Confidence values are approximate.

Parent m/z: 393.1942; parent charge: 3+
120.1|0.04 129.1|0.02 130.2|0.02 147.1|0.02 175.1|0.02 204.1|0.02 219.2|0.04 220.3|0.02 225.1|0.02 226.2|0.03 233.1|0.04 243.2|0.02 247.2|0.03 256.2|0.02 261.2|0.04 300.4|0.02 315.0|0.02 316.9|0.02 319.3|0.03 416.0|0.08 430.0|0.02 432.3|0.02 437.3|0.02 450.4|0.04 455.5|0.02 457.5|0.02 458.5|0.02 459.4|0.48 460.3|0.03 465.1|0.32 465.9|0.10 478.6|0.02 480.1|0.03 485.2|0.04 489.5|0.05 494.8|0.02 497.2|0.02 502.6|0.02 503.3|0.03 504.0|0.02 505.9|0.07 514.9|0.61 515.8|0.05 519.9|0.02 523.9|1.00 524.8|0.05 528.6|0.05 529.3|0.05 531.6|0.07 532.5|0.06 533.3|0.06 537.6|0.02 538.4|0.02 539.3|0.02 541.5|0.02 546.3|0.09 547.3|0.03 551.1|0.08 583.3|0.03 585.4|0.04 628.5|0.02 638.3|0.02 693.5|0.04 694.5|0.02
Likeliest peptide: MESHFGTQIK
Estimated confidence: 99%
Other possibilities: none in contention
Modified residues: none
Calculated monoisotopic mass: 1176.5597 Da
Error: +0.9 ppm
Share of listed intensity explained: 57%
Backbone bonds with an ion: 7 of 9
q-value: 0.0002
Protein: ABC transporter substrate-binding protein (B9G79_02405, A0A1Z3N540)
Residues: 1-10
Taxon: Bdellovibrio bacteriovorus
Order not fixed by the main ion series: T7-I9
Ions assigned: 147.1 -> y1, 489.5 -> y4, 546.3 -> y5, 693.5 -> y6, 416.0 -> y7^2, 459.4 -> y8^2, 523.9 -> y9^2, 261.2 -> b2, 485.2 -> b4, 514.9 -> y9-H2O^2, 120.1 -> imm F, 547.3 -> y5 13C, 694.5 -> y6 13C

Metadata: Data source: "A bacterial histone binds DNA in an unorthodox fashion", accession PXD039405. Sample details: organism: Bdellovibrio bacteriovorus; material: cells; extract: sucrose gradient top fraction (soluble cytosolic proteins); method: LTQ Orbitrap Velos, CID, 120 min stepped gradient. Peptides were produced with trypsin as the protease. Method used for fragmentation: CID. Expect fragment mass errors of up to 0.5 m/z.